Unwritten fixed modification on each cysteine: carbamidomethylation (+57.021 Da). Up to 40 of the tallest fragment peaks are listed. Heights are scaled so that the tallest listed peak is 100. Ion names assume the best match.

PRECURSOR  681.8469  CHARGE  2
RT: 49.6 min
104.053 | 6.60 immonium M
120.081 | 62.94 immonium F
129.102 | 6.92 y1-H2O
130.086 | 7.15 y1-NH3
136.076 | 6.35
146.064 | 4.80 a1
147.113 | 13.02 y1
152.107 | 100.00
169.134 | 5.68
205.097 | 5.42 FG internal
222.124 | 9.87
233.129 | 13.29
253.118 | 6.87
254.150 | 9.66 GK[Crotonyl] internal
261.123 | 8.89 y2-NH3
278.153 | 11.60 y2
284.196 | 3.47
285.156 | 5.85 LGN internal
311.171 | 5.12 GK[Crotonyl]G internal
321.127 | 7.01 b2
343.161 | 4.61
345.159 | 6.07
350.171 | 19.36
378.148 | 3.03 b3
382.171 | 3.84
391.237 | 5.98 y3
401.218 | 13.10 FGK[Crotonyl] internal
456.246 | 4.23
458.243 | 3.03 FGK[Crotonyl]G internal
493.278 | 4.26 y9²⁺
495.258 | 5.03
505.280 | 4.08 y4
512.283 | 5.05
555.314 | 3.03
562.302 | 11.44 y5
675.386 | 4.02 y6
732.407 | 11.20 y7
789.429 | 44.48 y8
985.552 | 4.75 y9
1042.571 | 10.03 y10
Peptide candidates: {"[Acetyl]-MFGK[Crotonyl]GGLGNLMK": "99%"}
Modified residues: acetylation on the N-terminus and crotonylation on K4 | Chemical formula: C61H99N15O16S2 | Theoretical neutral mass: 1361.6836 Da | Mass error: -3.2 ppm | Explained intensity: 58% | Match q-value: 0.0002 | Protein: Nucleoid-associated protein YbaB (ybaB, P0A8B7) | Species: Escherichia coli | Neutral mass: 1361.679 Da
Likely interfering peptide: GDLGLVIACLPYA [z=2] - y2 253.118, b4 343.161, y3 350.171, b5 456.246, b6 555.314

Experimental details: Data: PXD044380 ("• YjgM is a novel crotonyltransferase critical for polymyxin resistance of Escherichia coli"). This one is from Escherichia coli. The protease used was trypsin. Which instrument and fragmentation? Q Exactive and HCD.